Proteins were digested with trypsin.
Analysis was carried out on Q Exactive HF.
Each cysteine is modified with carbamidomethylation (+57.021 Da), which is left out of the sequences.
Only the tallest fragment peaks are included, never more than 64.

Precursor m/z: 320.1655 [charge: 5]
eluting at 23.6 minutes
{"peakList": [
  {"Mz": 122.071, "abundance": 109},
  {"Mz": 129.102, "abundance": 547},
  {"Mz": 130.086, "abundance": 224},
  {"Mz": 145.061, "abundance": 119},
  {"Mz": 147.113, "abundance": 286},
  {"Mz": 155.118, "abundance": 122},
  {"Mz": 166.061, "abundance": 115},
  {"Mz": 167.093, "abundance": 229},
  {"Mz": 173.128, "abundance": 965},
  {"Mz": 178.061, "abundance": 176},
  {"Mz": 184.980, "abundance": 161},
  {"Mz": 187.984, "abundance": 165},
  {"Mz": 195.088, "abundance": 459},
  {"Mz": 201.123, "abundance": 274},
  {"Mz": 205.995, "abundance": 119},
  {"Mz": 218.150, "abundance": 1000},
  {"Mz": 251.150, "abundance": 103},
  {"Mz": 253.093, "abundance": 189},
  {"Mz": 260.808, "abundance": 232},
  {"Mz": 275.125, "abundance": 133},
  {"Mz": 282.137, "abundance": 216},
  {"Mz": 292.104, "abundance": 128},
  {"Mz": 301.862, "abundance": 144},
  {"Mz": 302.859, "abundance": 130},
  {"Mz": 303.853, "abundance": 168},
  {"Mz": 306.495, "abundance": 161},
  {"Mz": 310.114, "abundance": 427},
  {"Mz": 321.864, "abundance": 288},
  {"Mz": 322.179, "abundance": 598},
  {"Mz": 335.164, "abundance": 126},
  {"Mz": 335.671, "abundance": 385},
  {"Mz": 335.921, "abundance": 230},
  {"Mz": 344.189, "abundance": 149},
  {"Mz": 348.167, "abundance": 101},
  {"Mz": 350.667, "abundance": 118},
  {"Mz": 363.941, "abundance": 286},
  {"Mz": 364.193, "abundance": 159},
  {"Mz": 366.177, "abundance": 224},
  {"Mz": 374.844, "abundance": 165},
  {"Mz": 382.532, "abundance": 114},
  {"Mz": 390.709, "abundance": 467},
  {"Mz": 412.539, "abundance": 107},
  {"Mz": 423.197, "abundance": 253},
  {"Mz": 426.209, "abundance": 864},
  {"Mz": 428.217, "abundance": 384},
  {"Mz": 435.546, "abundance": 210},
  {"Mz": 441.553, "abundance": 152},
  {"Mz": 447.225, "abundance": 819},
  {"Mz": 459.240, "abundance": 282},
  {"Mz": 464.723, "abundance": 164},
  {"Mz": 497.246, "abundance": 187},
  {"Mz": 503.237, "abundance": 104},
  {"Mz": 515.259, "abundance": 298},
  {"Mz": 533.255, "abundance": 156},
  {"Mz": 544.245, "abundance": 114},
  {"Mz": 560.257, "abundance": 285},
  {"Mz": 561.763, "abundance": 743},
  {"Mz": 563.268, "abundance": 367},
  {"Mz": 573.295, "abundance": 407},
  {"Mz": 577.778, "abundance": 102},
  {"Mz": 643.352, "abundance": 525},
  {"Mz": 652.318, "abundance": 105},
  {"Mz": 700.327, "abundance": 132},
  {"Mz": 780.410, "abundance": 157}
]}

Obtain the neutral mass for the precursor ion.
Applying (m/z − 1.00728) × 5 yields 1595.791 Da.

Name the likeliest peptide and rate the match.
#1 GSLGHDIHHPRGDAK: 99%

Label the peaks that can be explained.
129.10 → y1-H2O
130.09 → y1-NH3
145.06 → b2
147.11 → y1
167.09 → y3^2+
201.12 → y2-NH3
218.15 → y2
260.81 → y7^3+
275.13 → b6-H2O^2+
306.50 → y8^3+
310.11 → internal GHD
322.18 → y6^2+
344.19 → y9^3+
366.18 → internal HDI
382.53 → y10^3+
390.71 → y7^2+
423.20 → internal LGHD
426.21 → internal PRGD
428.22 → y11^3+
447.23 → y12^3+
459.24 → y8^2+
497.25 → internal PRGDA
503.24 → internal HDIH
573.30 → y10^2+
643.35 → y6
780.41 → y7

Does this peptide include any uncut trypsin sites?
1: after R11.

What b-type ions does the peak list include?
b2.

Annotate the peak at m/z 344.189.
The signal at m/z 344.189 corresponds to y9^3+, namely the last 9 residues (IHHPRGDAK), charge 3+.